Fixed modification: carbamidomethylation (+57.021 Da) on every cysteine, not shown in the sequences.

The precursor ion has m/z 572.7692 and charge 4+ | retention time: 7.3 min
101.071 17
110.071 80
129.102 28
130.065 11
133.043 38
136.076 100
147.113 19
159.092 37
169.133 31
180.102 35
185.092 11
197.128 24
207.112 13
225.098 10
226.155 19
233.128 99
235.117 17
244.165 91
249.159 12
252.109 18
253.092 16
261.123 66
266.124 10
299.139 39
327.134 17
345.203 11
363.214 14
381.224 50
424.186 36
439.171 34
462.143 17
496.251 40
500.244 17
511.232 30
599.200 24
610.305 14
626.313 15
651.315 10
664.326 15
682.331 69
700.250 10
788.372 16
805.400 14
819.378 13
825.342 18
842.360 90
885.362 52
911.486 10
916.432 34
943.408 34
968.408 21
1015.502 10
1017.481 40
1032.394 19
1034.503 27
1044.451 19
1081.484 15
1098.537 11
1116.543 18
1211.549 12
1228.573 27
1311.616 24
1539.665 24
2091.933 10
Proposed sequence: VPYYINHQTQTTCWDHPK (99%)
Modifications: only the fixed ones
Molecular formula: C103H146N28O30S
Bond coverage: 11 of 17
Annotation:
y1 +K 147.113
y2 +P 244.165
y3 +H 381.224
y4 +D 496.251
y5 +W 682.331
y6 +C 842.360
y7 +T 943.408
y8 +T 1044.451
y16 2091.933
b2 +VP 197.128
b8 1015.502
b9 +T 1116.543
y1-H2O 129.102
y2-H2O 226.155
y3-H2O 363.214
y5-H2O 664.326
b9-H2O 1098.537
a2 169.133
internal DH-CO 225.098
internal PY-CO 233.128
internal HP 235.117
internal NH 252.109
internal DH 253.092
internal PY 261.123
internal HQ 266.124
internal YY-CO 299.139
internal YY 327.134
internal PYY 424.186
internal WDH 439.171
internal CWD 462.143
internal CWDH 599.200
internal PYYIN 651.315
internal PYYINH 788.372
imm(Q) 101.071
imm(H) 110.071
imm(C(cam)) 133.043
imm(Y) 136.076
imm(W) 159.092
Further peaks fit a co-eluting peptide: IM(+15.99)DCVGCFK, charge 2, m/z 573.24; its peaks: y4 511.232, y5 610.305, y7 885.362, y8 1032.394

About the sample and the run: The proteins were cleaved with trypsin. MS instrument: Orbitrap Fusion Lumos.